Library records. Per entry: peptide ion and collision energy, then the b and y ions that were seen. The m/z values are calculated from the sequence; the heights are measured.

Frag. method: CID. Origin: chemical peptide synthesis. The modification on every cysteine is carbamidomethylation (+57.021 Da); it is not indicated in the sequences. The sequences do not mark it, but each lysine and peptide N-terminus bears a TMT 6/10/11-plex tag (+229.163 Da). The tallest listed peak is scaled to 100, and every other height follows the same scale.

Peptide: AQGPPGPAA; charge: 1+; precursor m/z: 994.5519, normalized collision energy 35
301.21: 9 "b1", 315.17: 2 "y4", 412.22: 14 "y5", 429.27: 42 "b2", 486.29: 39 "b3", 509.27: 100 "y6", 566.29: 27 "y7", 583.34: 27 "b4"
680.39: 8 "b5", 694.35: 11 "y8", 737.41: 68 "b6", 834.47: 6 "b7", 905.50: 83 "b8"

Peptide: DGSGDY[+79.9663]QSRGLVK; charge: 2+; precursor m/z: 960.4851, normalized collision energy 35
345.20: 18 "b1", 376.28: 15 "y1", 402.22: 1 "b2", 475.34: 4 "y2", 489.25: 2 "b3", 546.27: 2 "b4", 588.43: 2 "y3", 630.34: 6 "y8(2+)"
645.45: 12 "y4", 661.30: 33 "b5", 716.36: 3 "y10(2+)", 723.32: 2 "b11(2+)", 759.88: 2 "y11(2+)", 772.85: 5 "b12(2+)", 788.39: 100 "y12(2+)", 801.55: 2 "y5"
888.58: 10 "y6", 904.33: 4 "b6", 1016.64: 2 "y7", 1032.39: 2 "b7", 1259.67: 23 "y8", 1275.52: 4 "b9", 1374.70: 1 "y9", 1431.72: 3 "y10"
1445.63: 3 "b11", 1544.69: 9 "b12", 1575.77: 23 "y12"

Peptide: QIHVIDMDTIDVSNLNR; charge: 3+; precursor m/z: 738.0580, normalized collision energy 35
289.16: 8 "y2", 304.69: 15 "b3(2+)", 354.22: 22 "b4(2+)", 358.23: 5 "b1", 402.25: 8 "y3", 409.21: 2 "y7(2+)", 410.77: 17 "b5(2+)", 468.28: 80 "b6(2+)"
471.31: 12 "b2", 516.29: 27 "y4", 533.80: 19 "b7(2+)", 591.31: 58 "b8(2+)", 603.32: 67 "y5", 608.37: 16 "b3", 639.31: 1 "y11(2+)", 641.84: 70 "b9(2+)"
696.82: 2 "y12(2+)", 698.38: 30 "b10(2+)", 702.39: 35 "y6", 707.44: 17 "b4", 753.37: 2 "y13(2+)", 755.89: 62 "b11(2+)", 802.90: 1 "y14(2+)", 805.43: 80 "b12(2+)"
817.42: 100 "y7", 820.52: 8 "b5", 848.94: 39 "b13(2+)", 871.43: 1 "y15(2+)", 905.96: 17 "b14(2+)", 927.97: 2 "y16(2+)", 930.50: 33 "y8", 935.55: 6 "b6"
962.51: 38 "b15(2+)", 1019.53: 19 "b16(2+)", 1031.55: 26 "y9", 1146.57: 17 "y10", 1181.62: 4 "b8", 1277.62: 8 "y11", 1392.64: 12 "y12", 1505.73: 4 "y13"

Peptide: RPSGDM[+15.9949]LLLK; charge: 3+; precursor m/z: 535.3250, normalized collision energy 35
371.71: 100 "b5(2+)", 376.28: 20 "y1", 445.22: 8 "b6(2+)", 489.36: 32 "y2", 501.77: 12 "b7(2+)", 558.31: 12 "b8(2+)", 602.44: 12 "y3", 614.85: 4 "b9(2+)"
715.53: 8 "y4", 862.56: 12 "y5"

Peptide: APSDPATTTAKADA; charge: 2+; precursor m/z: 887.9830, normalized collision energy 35
301.21: 14 "b1", 485.29: 2 "b3", 588.33: 1 "y10(2+)", 600.32: 100 "b4", 704.41: 5 "y5", 737.88: 8 "y13(2+)", 750.43: 8 "b11(2+)", 785.95: 1 "b12(2+)"
843.46: 16 "b13(2+)", 869.46: 6 "b7", 1071.55: 2 "b9", 1078.59: 1 "y9", 1175.65: 100 "y10", 1290.67: 2 "y11", 1377.71: 1 "y12", 1474.76: 20 "y13"

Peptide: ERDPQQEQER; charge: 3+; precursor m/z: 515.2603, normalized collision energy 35
175.12: 16 "y1", 258.16: 11 "b2(2+)", 304.16: 2 "y2", 315.67: 100 "b3(2+)", 359.21: 6 "b1", 364.20: 2 "b4(2+)", 409.19: 8 "y6(2+)", 428.23: 9 "b5(2+)"
432.22: 15 "y3", 457.72: 12 "y7(2+)", 492.26: 36 "b6(2+)", 556.78: 24 "b7(2+)", 561.26: 9 "y4", 593.28: 4 "y9(2+)", 620.81: 24 "b8(2+)", 630.34: 11 "b3"
685.33: 71 "b9(2+)", 689.32: 15 "y5", 727.39: 2 "b4", 817.38: 1 "y6", 855.45: 4 "b5", 914.43: 44 "y7"

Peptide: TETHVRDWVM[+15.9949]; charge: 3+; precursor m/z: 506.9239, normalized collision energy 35
166.05: 7 "y1", 265.12: 2 "y2", 349.69: 6 "b4(2+)", 399.22: 2 "b5(2+)", 451.20: 2 "y3", 460.26: 11 "b2", 477.27: 2 "b6(2+)", 479.73: 5 "y7(2+)"
530.26: 14 "y8(2+)", 534.79: 14 "b7(2+)", 561.31: 3 "b3", 627.83: 18 "b8(2+)", 677.36: 100 "b9(2+)", 722.33: 4 "y5", 821.40: 5 "y6"

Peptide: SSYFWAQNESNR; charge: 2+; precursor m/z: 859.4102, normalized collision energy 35
289.16: 9 "y2", 317.20: 13 "b1", 374.17: 3 "y6(2+)", 376.19: 39 "y3", 404.23: 27 "b2", 409.69: 1 "y7(2+)", 505.24: 8 "y4", 567.30: 64 "b3"
576.27: 1 "y9(2+)", 619.28: 20 "y5", 714.37: 100 "b4", 747.34: 24 "y6", 818.38: 71 "y7", 900.45: 82 "b5", 971.48: 66 "b6", 1004.45: 92 "y8"
1099.54: 49 "b7", 1151.52: 71 "y9", 1213.58: 21 "b8", 1314.59: 36 "y10", 1342.63: 41 "b9", 1401.62: 43 "y11", 1429.66: 8 "b10", 1543.70: 23 "b11"

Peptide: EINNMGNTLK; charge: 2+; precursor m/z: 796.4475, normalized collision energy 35
359.21: 56 "b1", 376.28: 66 "y1", 472.30: 34 "b2", 489.36: 39 "y2", 560.80: 2 "y8(2+)", 586.34: 41 "b3", 590.41: 28 "y3", 617.34: 4 "y9(2+)"
700.38: 63 "b4", 704.45: 16 "y4", 761.47: 100 "y5", 831.42: 41 "b5", 888.44: 18 "b6", 892.51: 52 "y6", 1002.49: 29 "b7", 1006.56: 37 "y7"
1103.54: 39 "b8", 1120.60: 74 "y8", 1216.62: 43 "b9", 1233.68: 61 "y9"

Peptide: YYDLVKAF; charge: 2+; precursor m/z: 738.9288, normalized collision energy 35
393.23: 16 "b1", 542.82: 1 "y7(2+)", 556.30: 11 "b2", 594.38: 25 "y3", 620.87: 64 "b6(2+)", 656.39: 51 "b7(2+)", 671.32: 100 "b3", 693.45: 14 "y4"
784.41: 16 "b4", 806.53: 81 "y5", 883.48: 21 "b5", 921.56: 17 "y6", 1084.62: 30 "y7"

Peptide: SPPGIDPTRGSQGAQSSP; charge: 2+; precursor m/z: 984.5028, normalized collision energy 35
317.20: 5 "b1", 568.33: 2 "b4", 681.41: 5 "b5", 711.88: 2 "b12(2+)", 740.39: 1 "b13(2+)", 775.91: 3 "b14(2+)", 777.88: 2 "y16(2+)", 796.44: 71 "b6"
818.36: 1 "y9", 826.41: 45 "y17(2+)", 839.94: 10 "b15(2+)", 883.46: 14 "b16(2+)", 926.97: 32 "b17(2+)", 1075.51: 4 "y11", 1150.64: 1 "b9", 1172.57: 100 "y12"
1287.59: 4 "y13", 1457.70: 2 "y15", 1554.75: 3 "y16", 1651.80: 12 "y17"

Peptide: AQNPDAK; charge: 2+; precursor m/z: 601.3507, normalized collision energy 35
301.21: 15 "b1", 330.20: 3 "y4(2+)", 376.28: 12 "y1", 429.27: 21 "b2", 447.31: 100 "y2", 543.31: 33 "b3", 562.34: 13 "y3", 640.36: 3 "b4"
659.39: 29 "y4", 755.39: 95 "b5", 773.44: 13 "y5", 826.43: 6 "b6", 901.49: 7 "y6"